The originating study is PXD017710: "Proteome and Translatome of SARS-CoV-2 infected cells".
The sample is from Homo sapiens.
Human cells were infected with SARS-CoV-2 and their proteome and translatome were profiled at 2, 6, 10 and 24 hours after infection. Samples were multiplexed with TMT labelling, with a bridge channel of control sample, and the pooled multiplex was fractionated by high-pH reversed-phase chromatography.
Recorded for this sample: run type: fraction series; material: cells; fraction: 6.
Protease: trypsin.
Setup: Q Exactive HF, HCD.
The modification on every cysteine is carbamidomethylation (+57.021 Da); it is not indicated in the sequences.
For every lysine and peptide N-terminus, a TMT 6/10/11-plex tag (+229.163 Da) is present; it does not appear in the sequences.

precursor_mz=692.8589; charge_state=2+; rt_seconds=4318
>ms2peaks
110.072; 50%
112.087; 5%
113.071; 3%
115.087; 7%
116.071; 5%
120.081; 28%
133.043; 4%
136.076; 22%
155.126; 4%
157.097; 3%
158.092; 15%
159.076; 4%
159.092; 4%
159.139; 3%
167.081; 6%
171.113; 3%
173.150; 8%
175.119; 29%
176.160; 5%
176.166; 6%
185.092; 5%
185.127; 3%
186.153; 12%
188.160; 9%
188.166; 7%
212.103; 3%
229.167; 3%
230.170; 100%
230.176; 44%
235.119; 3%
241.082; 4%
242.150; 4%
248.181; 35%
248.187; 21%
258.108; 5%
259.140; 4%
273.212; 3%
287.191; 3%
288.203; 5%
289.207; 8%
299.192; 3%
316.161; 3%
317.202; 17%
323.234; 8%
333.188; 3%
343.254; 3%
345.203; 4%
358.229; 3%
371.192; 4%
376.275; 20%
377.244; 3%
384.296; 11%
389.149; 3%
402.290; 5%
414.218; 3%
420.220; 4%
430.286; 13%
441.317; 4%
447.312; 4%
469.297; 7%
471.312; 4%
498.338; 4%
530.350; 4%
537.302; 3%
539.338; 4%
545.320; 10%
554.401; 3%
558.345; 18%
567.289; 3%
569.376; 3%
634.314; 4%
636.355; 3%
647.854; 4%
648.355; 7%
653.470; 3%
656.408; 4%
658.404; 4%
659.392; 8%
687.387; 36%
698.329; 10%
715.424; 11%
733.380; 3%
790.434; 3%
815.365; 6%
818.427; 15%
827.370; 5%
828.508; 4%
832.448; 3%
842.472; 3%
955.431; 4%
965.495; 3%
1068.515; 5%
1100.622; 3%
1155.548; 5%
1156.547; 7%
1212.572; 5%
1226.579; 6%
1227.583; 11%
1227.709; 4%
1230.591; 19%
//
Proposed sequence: SLQEMFSGTR - firm, 99%
Modified residues: only the fixed ones
Error: +0.9 ppm
Cleavages seen: 8 of 9
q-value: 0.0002
Source protein: DNA-directed RNA polymerase, mitochondrial (POLRMT, O00411)
Protein positions: 1039-1048
Measured neutral mass: 1383.703 Da
Assigned peaks: Imm-R-NH3 at 112.087; Imm-F at 120.081; y1-NH3 at 158.092; y1 at 175.119; intact tag at 230.170; y2-NH3 at 259.140; a1 at 289.207; y3-NH3 at 316.161; b1 at 317.202; y3 at 333.188; internal LQE at 371.192; internal QEM at 389.149; a2 at 402.290; y4 at 420.220; b2 at 430.286; a3 at 530.350; b3 at 558.345; y5 at 567.289; a4 at 659.392; b4 at 687.387; y6 at 698.329; a5 at 790.434; b5 at 818.427; y7 at 827.370; y8 at 955.431; b6 at 965.495; y9 at 1068.515